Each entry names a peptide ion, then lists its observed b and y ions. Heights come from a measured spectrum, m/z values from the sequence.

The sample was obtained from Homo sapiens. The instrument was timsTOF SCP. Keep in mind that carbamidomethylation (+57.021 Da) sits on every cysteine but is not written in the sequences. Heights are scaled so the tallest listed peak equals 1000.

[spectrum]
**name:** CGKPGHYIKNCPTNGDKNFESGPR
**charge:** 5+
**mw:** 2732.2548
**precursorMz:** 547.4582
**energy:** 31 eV
M/Z | I(rel) | label
----- | ----- | -----
789.852 | 1000 | y14++
346.154 | 842 | b3+
273.138 | 781 | y5++
416.225 | 781 | y4+
658.305 | 719 | b11++
500.229 | 667 | b5+
329.193 | 631 | y3+
578.290 | 614 | b10++
319.147 | 588 | b6++
545.268 | 588 | y5+
521.269 | 579 | b9++
934.474 | 562 | y8+
467.741 | 553 | y8++
661.310 | 535 | y12++
272.172 | 526 | y2+
709.837 | 509 | y13++
610.786 | 500 | y11++
637.287 | 500 | b6+
800.351 | 456 | b7+
457.221 | 395 | b8++
692.336 | 246 | y6+
525.254 | 219 | y9++
806.379 | 184 | y7+

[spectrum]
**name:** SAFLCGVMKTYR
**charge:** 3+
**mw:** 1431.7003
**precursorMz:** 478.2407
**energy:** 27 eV
M/Z | I(rel) | label
----- | ----- | -----
439.230 | 1000 | y3+
507.747 | 932 | y8++
220.119 | 669 | y3++
338.182 | 609 | y2+
306.145 | 586 | b3+
564.289 | 534 | y9++
567.325 | 534 | y4+
797.434 | 511 | y6+
427.731 | 451 | y7++
854.455 | 444 | y7+
698.365 | 391 | y5+
1014.486 | 338 | y8+
637.823 | 188 | y10++

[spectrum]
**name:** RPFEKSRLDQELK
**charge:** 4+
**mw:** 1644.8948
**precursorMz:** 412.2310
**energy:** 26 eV
M/Z | I(rel) | label
----- | ----- | -----
530.272 | 1000 | b4+
565.309 | 764 | b9++
401.230 | 611 | b3+
451.254 | 611 | b7++
629.339 | 573 | b10++
373.208 | 554 | y6++
507.796 | 522 | b8++
693.860 | 510 | b11++
494.775 | 497 | y8++
558.822 | 478 | y9++
745.404 | 318 | y12++
260.197 | 312 | y2+
389.239 | 312 | y3+
254.161 | 248 | b2+
517.298 | 153 | y4+
745.409 | 140 | y6+

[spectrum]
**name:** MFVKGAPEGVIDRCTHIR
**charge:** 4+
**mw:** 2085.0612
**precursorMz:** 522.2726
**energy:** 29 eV
M/Z | I(rel) | label
----- | ----- | -----
535.780 | 1000 | y8++
288.203 | 877 | y2+
790.902 | 841 | y14++
421.724 | 761 | y6++
634.338 | 753 | b6+
279.116 | 747 | b2+
378.185 | 659 | b3+
613.825 | 638 | y10++
585.314 | 500 | y9++
366.199 | 478 | b7++
479.238 | 435 | y7++
686.340 | 435 | y5+
565.307 | 406 | b11++
425.262 | 355 | y3+
726.872 | 355 | y12++
459.231 | 312 | b9++
526.310 | 312 | y4+
854.949 | 304 | y15++
678.346 | 297 | y11++
731.391 | 254 | b7+
563.301 | 188 | b5+
343.674 | 80 | y5++

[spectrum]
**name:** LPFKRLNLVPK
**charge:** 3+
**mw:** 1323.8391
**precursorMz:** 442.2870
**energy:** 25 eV
M/Z | I(rel) | label
----- | ----- | -----
541.348 | 1000 | b9++
606.385 | 913 | y10++
484.324 | 783 | y8++
244.166 | 739 | y2+
557.858 | 728 | y9++
435.271 | 717 | b7++
491.813 | 696 | b8++
642.409 | 663 | b5+
211.144 | 609 | b2+
358.213 | 467 | b3+
839.546 | 424 | y7+
343.234 | 391 | y3+
869.536 | 261 | b7+

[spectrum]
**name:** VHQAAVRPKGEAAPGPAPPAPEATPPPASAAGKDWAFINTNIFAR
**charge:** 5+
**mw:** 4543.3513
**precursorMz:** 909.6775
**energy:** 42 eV
M/Z | I(rel) | label
----- | ----- | -----
819.447 | 1000 | b17++
735.402 | 743 | b15++
1095.595 | 628 | y9+
658.365 | 611 | b13++
587.328 | 575 | b11++
365.193 | 531 | b3+
706.891 | 513 | b14++
1074.055 | 504 | y20++
762.437 | 442 | b7+
1025.529 | 442 | y19++
507.267 | 434 | b5+
835.442 | 425 | y7+
721.399 | 416 | y6+
1166.632 | 345 | y10+
897.968 | 319 | y16++
952.018 | 283 | b20++
987.585 | 283 | b9+
436.230 | 265 | b4+
393.224 | 230 | y3+
620.352 | 230 | y5+
948.526 | 195 | y8+
1315.723 | 80 | b13+

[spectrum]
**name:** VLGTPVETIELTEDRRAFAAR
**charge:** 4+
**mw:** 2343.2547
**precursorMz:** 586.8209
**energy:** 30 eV
M/Z | I(rel) | label
----- | ----- | -----
424.254 | 1000 | y7++
346.204 | 883 | y6++
546.289 | 703 | y9++
889.463 | 667 | y15++
317.193 | 622 | y3+
653.355 | 585 | y11++
774.418 | 504 | y13++
717.876 | 478 | y12++
468.282 | 396 | b5+

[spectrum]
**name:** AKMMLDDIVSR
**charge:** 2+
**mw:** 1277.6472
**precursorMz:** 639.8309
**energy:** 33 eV
M/Z | I(rel) | label
----- | ----- | -----
331.180 | 1000 | b3+
589.330 | 554 | y5+
1079.522 | 516 | y9+
704.357 | 508 | y6+
474.303 | 485 | y4+
948.482 | 408 | y8+
575.304 | 377 | b5+
462.220 | 254 | b4+
817.441 | 192 | y7+

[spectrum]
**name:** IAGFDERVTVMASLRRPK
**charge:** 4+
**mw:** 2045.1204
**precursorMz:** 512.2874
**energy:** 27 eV
M/Z | I(rel) | label
----- | ----- | -----
378.746 | 1000 | y6++
504.245 | 986 | b5+
629.377 | 932 | y11++
479.784 | 534 | y8++
789.389 | 507 | b7+
400.267 | 438 | y3+

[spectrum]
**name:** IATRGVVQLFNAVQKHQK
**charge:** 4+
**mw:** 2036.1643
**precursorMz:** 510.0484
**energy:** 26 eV
M/Z | I(rel) | label
----- | ----- | -----
419.748 | 1000 | y7++
384.230 | 989 | y6++
670.875 | 923 | y11++
413.251 | 758 | b8++
697.436 | 747 | b7+
540.325 | 736 | y4+
668.384 | 692 | y5+
550.304 | 648 | y9++
476.770 | 615 | y8++
825.494 | 583 | b8+
838.489 | 583 | y7+
412.230 | 571 | y3+
499.299 | 571 | b5+
442.277 | 494 | b4+
952.532 | 286 | y8+
598.367 | 264 | b6+
938.578 | 264 | b9+
767.452 | 220 | y6+
635.867 | 121 | b12++

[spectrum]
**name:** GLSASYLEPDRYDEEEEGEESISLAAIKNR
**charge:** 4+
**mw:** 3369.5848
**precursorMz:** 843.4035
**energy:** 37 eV
M/Z | I(rel) | label
----- | ----- | -----
436.769 | 1000 | y8++
601.378 | 952 | y5+
417.257 | 924 | y3+
530.341 | 781 | y4+
918.457 | 743 | b9+
692.361 | 695 | b7+
329.182 | 628 | b4+
536.827 | 628 | y10++
601.349 | 619 | y11++
258.145 | 590 | b3+
758.902 | 581 | y14++
416.214 | 571 | b5+
672.415 | 524 | y6+
952.466 | 514 | y17++
665.870 | 495 | y12++
694.381 | 495 | y13++
823.423 | 457 | y15++
579.277 | 448 | b6+
1275.601 | 448 | y22++
289.162 | 438 | y2+
1072.647 | 419 | y10+
1091.511 | 390 | y19++
985.615 | 343 | y9+
301.193 | 229 | y5++
821.404 | 219 | b8+
872.531 | 209 | y8+
785.499 | 95 | y7+

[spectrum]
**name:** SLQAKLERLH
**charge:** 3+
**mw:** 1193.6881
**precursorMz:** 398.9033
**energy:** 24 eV
M/Z | I(rel) | label
----- | ----- | -----
398.245 | 1000 | y6++
425.262 | 1000 | y3+
554.335 | 686 | y9++
667.389 | 637 | y5+
554.305 | 441 | y4+
795.484 | 441 | y6+
866.521 | 235 | y7+